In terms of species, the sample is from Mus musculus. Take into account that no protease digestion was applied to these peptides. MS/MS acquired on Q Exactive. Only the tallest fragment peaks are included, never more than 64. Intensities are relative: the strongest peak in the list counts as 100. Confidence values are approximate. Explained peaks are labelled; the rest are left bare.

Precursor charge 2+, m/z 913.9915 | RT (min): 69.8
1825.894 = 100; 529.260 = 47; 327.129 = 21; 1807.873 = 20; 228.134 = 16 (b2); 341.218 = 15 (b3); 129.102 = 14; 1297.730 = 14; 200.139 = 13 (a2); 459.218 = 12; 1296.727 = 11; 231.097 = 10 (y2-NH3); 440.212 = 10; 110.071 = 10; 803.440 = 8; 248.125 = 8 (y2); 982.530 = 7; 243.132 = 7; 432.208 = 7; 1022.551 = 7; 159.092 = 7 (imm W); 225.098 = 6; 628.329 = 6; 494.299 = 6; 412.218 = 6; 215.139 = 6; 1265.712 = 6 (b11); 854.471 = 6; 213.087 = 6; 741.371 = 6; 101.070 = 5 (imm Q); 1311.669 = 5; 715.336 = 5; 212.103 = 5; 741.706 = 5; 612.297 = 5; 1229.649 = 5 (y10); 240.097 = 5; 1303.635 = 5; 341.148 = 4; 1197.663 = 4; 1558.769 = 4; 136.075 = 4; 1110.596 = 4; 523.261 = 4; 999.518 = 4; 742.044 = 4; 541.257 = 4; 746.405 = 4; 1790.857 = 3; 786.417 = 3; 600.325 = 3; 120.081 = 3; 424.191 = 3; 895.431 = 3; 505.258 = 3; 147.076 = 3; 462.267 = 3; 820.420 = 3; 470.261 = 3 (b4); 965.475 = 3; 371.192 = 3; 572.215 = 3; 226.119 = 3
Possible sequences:
1) NLIEQPIKVTEWQQT (highly likely, 90%)
Mods: none
Chemical formula: C82H131N21O26
Theoretical neutral mass: 1825.9574 Da
Matched intensity: 16%
Source protein: Junction plakoglobin (Jup, Q02257)
Position in protein: 5-19
Observed mass: 1825.968 Da
Probably mixed in: KVGINYQPPTVVPGGDLA (2+, m/z 913.00): y5 432.208, y6 529.260, y7 628.329, b7 803.440, y11 1022.551, b11 1197.663, b12 1296.727